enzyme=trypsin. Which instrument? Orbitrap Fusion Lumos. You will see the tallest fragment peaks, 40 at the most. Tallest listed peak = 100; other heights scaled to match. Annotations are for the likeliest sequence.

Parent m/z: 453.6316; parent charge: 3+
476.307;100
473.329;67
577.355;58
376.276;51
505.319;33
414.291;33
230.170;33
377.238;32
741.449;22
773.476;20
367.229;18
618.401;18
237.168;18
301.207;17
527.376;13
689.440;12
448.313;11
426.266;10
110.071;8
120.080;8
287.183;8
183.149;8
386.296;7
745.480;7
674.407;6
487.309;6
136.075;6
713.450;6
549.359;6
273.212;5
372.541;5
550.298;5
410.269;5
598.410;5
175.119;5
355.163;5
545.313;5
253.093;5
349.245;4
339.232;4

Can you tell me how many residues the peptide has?
A total of 8 residues.

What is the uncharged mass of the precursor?
1357.873 Da, from (m/z − 1.00728) × 3.

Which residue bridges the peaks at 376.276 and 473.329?
That is a gap of 97.053, so it matches proline (P) (residue mass 97.053).

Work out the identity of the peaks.
immonium Y = 136.075, tag ion = 230.170, y_2^2+ = 237.168, a_1 = 273.212, b_1 = 301.207, y_1 = 376.276, a_2 = 386.296, b_2 = 414.291, y_2 = 473.329, a_3 = 549.359, b_3 = 577.355, b_4 = 674.407, a_5 = 745.480, b_5 = 773.476

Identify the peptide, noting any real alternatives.
[TMT6plex]-ALYPVIPK[TMT6plex], probability 99%

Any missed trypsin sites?
No missed sites.

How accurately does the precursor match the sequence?
With a calculated m/z of 453.6319, the error comes to -0.7 ppm.

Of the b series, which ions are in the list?
b1, b2, b3, b4 and b5.